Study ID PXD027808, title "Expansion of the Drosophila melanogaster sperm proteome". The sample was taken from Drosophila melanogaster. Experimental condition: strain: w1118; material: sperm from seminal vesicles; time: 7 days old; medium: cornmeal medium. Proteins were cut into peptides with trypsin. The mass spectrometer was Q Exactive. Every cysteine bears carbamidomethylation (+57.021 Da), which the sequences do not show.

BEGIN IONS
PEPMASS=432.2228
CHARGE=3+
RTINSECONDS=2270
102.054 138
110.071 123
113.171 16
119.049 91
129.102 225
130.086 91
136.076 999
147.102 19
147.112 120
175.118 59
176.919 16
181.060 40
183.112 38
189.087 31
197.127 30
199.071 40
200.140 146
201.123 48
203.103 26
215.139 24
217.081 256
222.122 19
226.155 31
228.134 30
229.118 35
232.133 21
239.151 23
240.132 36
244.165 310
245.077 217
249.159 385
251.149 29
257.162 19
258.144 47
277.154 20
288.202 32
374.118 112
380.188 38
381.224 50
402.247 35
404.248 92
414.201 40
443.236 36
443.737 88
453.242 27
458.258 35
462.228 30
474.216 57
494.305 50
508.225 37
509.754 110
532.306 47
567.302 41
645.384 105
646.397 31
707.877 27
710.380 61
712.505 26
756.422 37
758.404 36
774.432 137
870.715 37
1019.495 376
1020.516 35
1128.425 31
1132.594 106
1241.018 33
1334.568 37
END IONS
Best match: YIDEELQKEK
How sure: 99%
PTMs: none | Molecular formula: C57H91N13O21 | Calculated mass: 1293.6452 Da | Explained intensity: 58% | Source protein: MIP05510p (CG12973, Q9VP43) | Residues: 1100-1109 | Species: Drosophila melanogaster
Labelled peaks: 136.076 imm. Y, 249.159 a2, 1019.495 b8, 129.102 y1-H2O, 245.077 int(DE), 102.054 imm. E, 774.432 y6, 147.112 y1, 374.118 int(DEE), 509.754 y8²⁺, 645.384 y5, 404.248 y3, 130.086 y1-NH3, 201.123 int(ID-CO), 532.306 y4, 258.144 y2-H2O, 756.422 y6-H2O, 443.236 y7-H2O²⁺, 229.118 int(ID), 277.154 b2, 257.162 int(QK)
Likely also present: TDKELSELHPK [z=3] - 217.081 b2, 244.165 y2, 381.224 y3, 474.216 b4, 494.305 y4, 710.380 y6